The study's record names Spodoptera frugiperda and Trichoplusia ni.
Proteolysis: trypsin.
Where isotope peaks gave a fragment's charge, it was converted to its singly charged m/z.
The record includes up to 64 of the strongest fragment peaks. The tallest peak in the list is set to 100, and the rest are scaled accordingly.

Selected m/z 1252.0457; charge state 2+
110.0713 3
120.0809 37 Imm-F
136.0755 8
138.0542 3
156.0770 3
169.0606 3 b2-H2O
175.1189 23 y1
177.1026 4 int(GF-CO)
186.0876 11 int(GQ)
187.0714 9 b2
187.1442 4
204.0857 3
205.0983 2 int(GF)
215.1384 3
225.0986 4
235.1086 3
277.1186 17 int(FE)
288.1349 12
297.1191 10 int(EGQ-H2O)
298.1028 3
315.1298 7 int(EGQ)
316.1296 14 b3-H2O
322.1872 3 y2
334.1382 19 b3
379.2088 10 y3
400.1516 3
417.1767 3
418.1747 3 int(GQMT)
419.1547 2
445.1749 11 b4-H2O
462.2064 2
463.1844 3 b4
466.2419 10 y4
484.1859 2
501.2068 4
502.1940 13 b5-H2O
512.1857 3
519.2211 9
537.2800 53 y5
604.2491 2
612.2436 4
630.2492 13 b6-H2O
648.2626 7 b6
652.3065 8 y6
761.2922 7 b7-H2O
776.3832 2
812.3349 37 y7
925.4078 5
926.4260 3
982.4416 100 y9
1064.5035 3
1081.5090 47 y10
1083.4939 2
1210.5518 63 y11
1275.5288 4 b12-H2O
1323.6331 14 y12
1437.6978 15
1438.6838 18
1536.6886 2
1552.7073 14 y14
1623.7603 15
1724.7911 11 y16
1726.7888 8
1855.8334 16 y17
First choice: EGFEGQMTADNIEVGIC[+57.0215]DASGFR [confident, 99%]
Modifications: carbamidomethylation on C17; Formula: C104H159N29O39S2; Monoisotopic mass: 2502.0791 Da; Share of listed intensity explained: 80%; Backbone bonds with an ion: 17 of 22; Precursor neutral mass: 2502.077 Da; Residues the ladder does not order: E1-G2, G5-Q6, T8-A9, D10-N11, G15-I16